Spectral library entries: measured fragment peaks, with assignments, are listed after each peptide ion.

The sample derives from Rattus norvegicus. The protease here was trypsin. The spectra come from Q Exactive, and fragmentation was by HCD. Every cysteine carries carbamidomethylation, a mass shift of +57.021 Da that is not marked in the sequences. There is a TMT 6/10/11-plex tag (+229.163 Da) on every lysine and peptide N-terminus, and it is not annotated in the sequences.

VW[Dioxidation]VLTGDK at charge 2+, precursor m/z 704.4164
m/z = 110.072 i = 67
m/z = 120.081 i = 99
m/z = 136.076 i = 66
m/z = 160.398 i = 15
m/z = 173.150 i = 70
m/z = 175.119 i = 46
m/z = 175.156 i = 44
m/z = 183.104 i = 13
m/z = 183.149 i = 13
m/z = 186.153 i = 26
m/z = 188.159 i = 18
m/z = 230.170 i = 999 id = tag ion
m/z = 248.180 i = 16
m/z = 290.151 i = 17 id = int W[Dioxidation]V-CO
m/z = 301.243 i = 233 id = a1
m/z = 318.145 i = 26 id = int W[Dioxidation]V
m/z = 328.254 i = 15
m/z = 329.238 i = 190 id = b1
m/z = 330.271 i = 15
m/z = 346.265 i = 334
m/z = 376.275 i = 622 id = y1
m/z = 400.282 i = 20
m/z = 400.313 i = 16
m/z = 400.492 i = 18
m/z = 400.549 i = 65
m/z = 400.580 i = 52
m/z = 400.602 i = 17
m/z = 400.623 i = 26
m/z = 400.832 i = 18
m/z = 400.857 i = 15
m/z = 433.296 i = 15
m/z = 491.302 i = 75 id = y2
m/z = 519.312 i = 61 id = a2
m/z = 547.307 i = 379 id = b2
m/z = 548.324 i = 213 id = y3
m/z = 575.618 i = 13
m/z = 588.354 i = 22
m/z = 618.380 i = 175 id = a3
m/z = 646.375 i = 260 id = b3
m/z = 649.371 i = 215 id = y4
m/z = 695.408 i = 54 id = precursor-H2O^2+
m/z = 700.420 i = 15
m/z = 731.465 i = 24 id = a4
m/z = 759.459 i = 233 id = b4
m/z = 762.455 i = 230 id = y5
m/z = 816.482 i = 49
m/z = 820.479 i = 13
m/z = 857.478 i = 14
m/z = 860.510 i = 101 id = b5
m/z = 907.450 i = 16
m/z = 917.528 i = 41 id = b6
m/z = 978.097 i = 14
m/z = 1032.556 i = 204 id = b7
m/z = 1050.562 i = 49
m/z = 1062.566 i = 221 id = y7-NH3
m/z = 1079.594 i = 80 id = y7
m/z = 1178.655 i = 59
m/z = 1233.684 i = 16
m/z = 1234.692 i = 18
m/z = 1249.693 i = 28
m/z = 1250.698 i = 207
m/z = 1252.704 i = 258
m/z = 1253.572 i = 21
m/z = 1253.705 i = 286
Match probability: 90%

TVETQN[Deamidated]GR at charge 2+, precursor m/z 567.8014
m/z = 100.051 i = 15
m/z = 101.071 i = 19 id = Imm-Q
m/z = 110.072 i = 47
m/z = 112.087 i = 64 id = Imm-R-NH3
m/z = 113.071 i = 16
m/z = 115.087 i = 34
m/z = 116.071 i = 53
m/z = 158.092 i = 169 id = y1-NH3
m/z = 172.108 i = 45
m/z = 173.092 i = 35
m/z = 173.150 i = 42
m/z = 175.119 i = 153 id = y1
m/z = 175.156 i = 12
m/z = 176.082 i = 12
m/z = 176.160 i = 17
m/z = 186.153 i = 19
m/z = 188.160 i = 14
m/z = 198.088 i = 17
m/z = 215.114 i = 81 id = y2-NH3
m/z = 221.103 i = 74
m/z = 230.114 i = 16 id = int TQ
m/z = 230.170 i = 212 id = tag ion
m/z = 232.130 i = 13
m/z = 232.140 i = 999 id = y2
m/z = 249.098 i = 115
m/z = 287.192 i = 18
m/z = 303.224 i = 54 id = a1
m/z = 320.135 i = 57
m/z = 330.141 i = 41 id = y3-NH3
m/z = 330.692 i = 16
m/z = 331.218 i = 127 id = b1
m/z = 345.141 i = 20 id = int TQN[Deamidated]
m/z = 347.168 i = 19 id = y3
m/z = 402.291 i = 36 id = a2
m/z = 430.286 i = 127 id = b2
m/z = 458.199 i = 14 id = y4-NH3
m/z = 515.304 i = 13
m/z = 522.271 i = 11
m/z = 531.333 i = 32 id = a3
m/z = 536.298 i = 46
m/z = 545.788 i = 45
m/z = 558.795 i = 39 id = precursor-H2O^2+
m/z = 559.329 i = 162 id = b3
m/z = 576.274 i = 91 id = y5
m/z = 627.332 i = 37
m/z = 632.380 i = 32 id = a4
m/z = 642.366 i = 32 id = b4-H2O
m/z = 660.373 i = 61 id = b4
m/z = 677.401 i = 14
m/z = 705.316 i = 16 id = y6
m/z = 727.379 i = 14
m/z = 760.439 i = 14 id = a5
m/z = 788.433 i = 58 id = b5
m/z = 804.383 i = 49 id = y7
m/z = 885.446 i = 14 id = b6-H2O
m/z = 886.433 i = 11 id = b6-NH3
m/z = 903.461 i = 274 id = b6
m/z = 905.428 i = 54
m/z = 960.461 i = 18
m/z = 962.451 i = 33
m/z = 976.468 i = 61
m/z = 977.470 i = 152
m/z = 979.477 i = 131
m/z = 980.475 i = 137
Match probability: 99%

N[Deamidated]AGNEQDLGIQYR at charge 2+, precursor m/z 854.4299
m/z = 101.071 i = 27 id = Imm-Q
m/z = 112.087 i = 19 id = Imm-R-NH3
m/z = 116.071 i = 20
m/z = 151.624 i = 24
m/z = 157.109 i = 21 id = y1-H2O
m/z = 158.092 i = 85 id = y1-NH3
m/z = 173.150 i = 64
m/z = 175.119 i = 187 id = y1
m/z = 175.157 i = 19
m/z = 186.153 i = 50
m/z = 188.159 i = 19
m/z = 230.170 i = 388 id = tag ion
m/z = 238.623 i = 37
m/z = 247.197 i = 17
m/z = 248.181 i = 268
m/z = 273.212 i = 241
m/z = 321.155 i = 27 id = y2-NH3
m/z = 338.182 i = 56 id = y2
m/z = 345.175 i = 23
m/z = 345.197 i = 999 id = b1
m/z = 358.674 i = 23
m/z = 376.276 i = 51
m/z = 400.097 i = 18
m/z = 400.153 i = 19
m/z = 400.311 i = 26
m/z = 400.363 i = 67
m/z = 400.400 i = 41
m/z = 400.424 i = 43
m/z = 400.446 i = 20
m/z = 400.621 i = 18
m/z = 400.648 i = 18
m/z = 416.234 i = 62 id = b2
m/z = 432.186 i = 22
m/z = 480.217 i = 23
m/z = 636.344 i = 52 id = y5
m/z = 688.343 i = 18 id = a5
m/z = 716.337 i = 28 id = b5
m/z = 749.430 i = 278 id = y6
m/z = 750.434 i = 338
m/z = 844.397 i = 24 id = b6
m/z = 846.415 i = 45
m/z = 865.461 i = 19
m/z = 942.399 i = 17 id = b7-NH3
m/z = 959.425 i = 144 id = b7
m/z = 960.429 i = 168 id = b7 isotope
m/z = 992.512 i = 18 id = y8
m/z = 993.513 i = 54
m/z = 1073.512 i = 27
m/z = 1129.527 i = 52 id = b9
m/z = 1130.533 i = 88
m/z = 1243.610 i = 21
m/z = 1293.617 i = 67
m/z = 1346.639 i = 22 id = y12-NH3
m/z = 1347.632 i = 24 id = y12-NH3 isotope
m/z = 1363.659 i = 124 id = y12
m/z = 1364.664 i = 660
m/z = 1433.677 i = 52
m/z = 1461.672 i = 28
m/z = 1479.681 i = 86
m/z = 1534.701 i = 46
m/z = 1536.699 i = 27
m/z = 1551.726 i = 100
m/z = 1552.727 i = 116
m/z = 1553.735 i = 179
Match probability: 99%

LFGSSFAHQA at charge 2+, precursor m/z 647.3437
m/z = 101.071 i = 23 id = Imm-Q
m/z = 110.072 i = 999 id = Imm-H
m/z = 120.081 i = 225 id = Imm-F
m/z = 155.093 i = 79
m/z = 166.061 i = 10
m/z = 173.149 i = 32
m/z = 175.119 i = 12
m/z = 181.108 i = 31 id = int AH-CO
m/z = 188.159 i = 11
m/z = 192.076 i = 10
m/z = 200.103 i = 141 id = y2-H2O
m/z = 201.087 i = 102 id = y2-NH3
m/z = 209.103 i = 52 id = int AH
m/z = 218.114 i = 32 id = y2
m/z = 230.170 i = 211 id = tag ion
m/z = 244.149 i = 71
m/z = 249.098 i = 36
m/z = 266.125 i = 101 id = int HQ
m/z = 315.260 i = 71 id = a1
m/z = 320.135 i = 95
m/z = 337.162 i = 13 id = y3-H2O
m/z = 343.198 i = 13
m/z = 343.254 i = 129 id = b1
m/z = 352.203 i = 11
m/z = 355.172 i = 60 id = y3
m/z = 376.275 i = 52
m/z = 489.308 i = 12
m/z = 489.358 i = 22
m/z = 490.322 i = 48 id = b2
m/z = 492.264 i = 27
m/z = 538.789 i = 12 id = b8^2+
m/z = 547.302 i = 54
m/z = 547.343 i = 36 id = b3
m/z = 602.443 i = 12
m/z = 602.818 i = 11 id = b9^2+
m/z = 634.375 i = 102 id = b4
m/z = 638.829 i = 12 id = precursor-NH3^2+
m/z = 692.379 i = 25
m/z = 693.412 i = 54 id = a5
m/z = 703.397 i = 100 id = b5-H2O
m/z = 721.407 i = 287 id = b5
m/z = 802.556 i = 12
m/z = 805.460 i = 26
m/z = 822.466 i = 11
m/z = 840.482 i = 150 id = a6
m/z = 850.464 i = 85 id = b6-H2O
m/z = 868.475 i = 339 id = b6
m/z = 911.517 i = 66 id = a7
m/z = 918.545 i = 11
m/z = 921.502 i = 10 id = b7-H2O
m/z = 939.513 i = 359 id = b7
m/z = 1138.701 i = 17
m/z = 1139.691 i = 33
Match probability: 99%

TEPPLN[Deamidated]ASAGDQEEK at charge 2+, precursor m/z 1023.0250
m/z = 101.739 i = 22
m/z = 103.125 i = 23
m/z = 103.192 i = 28
m/z = 107.344 i = 29
m/z = 107.786 i = 25
m/z = 109.219 i = 29
m/z = 113.225 i = 28
m/z = 114.583 i = 25
m/z = 122.703 i = 36
m/z = 123.703 i = 27
m/z = 143.378 i = 34
m/z = 166.550 i = 36
m/z = 166.699 i = 33
m/z = 173.149 i = 49
m/z = 178.225 i = 999
m/z = 178.235 i = 245
m/z = 178.715 i = 30
m/z = 186.351 i = 38
m/z = 217.753 i = 38
m/z = 230.169 i = 368 id = tag ion
m/z = 246.056 i = 38
m/z = 284.276 i = 46
m/z = 287.191 i = 56
m/z = 303.222 i = 163 id = a1
m/z = 331.217 i = 262 id = b1
m/z = 353.647 i = 49
m/z = 376.275 i = 152 id = y1
m/z = 384.866 i = 46
m/z = 423.222 i = 205 id = int PPLN[Deamidated]
m/z = 432.266 i = 213 id = a2
m/z = 456.204 i = 49
m/z = 460.260 i = 424 id = b2
m/z = 504.999 i = 47
m/z = 505.318 i = 80 id = y2
m/z = 557.314 i = 51 id = b3
m/z = 575.831 i = 45
m/z = 608.344 i = 44
m/z = 762.419 i = 179 id = y4
m/z = 793.393 i = 45 id = y13^2+
m/z = 882.474 i = 71 id = b6
m/z = 934.465 i = 50 id = y6
m/z = 1040.411 i = 55
m/z = 1092.536 i = 59 id = y8
m/z = 1122.479 i = 47
m/z = 1163.572 i = 317 id = y9
m/z = 1278.594 i = 82 id = y10
Match probability: 99%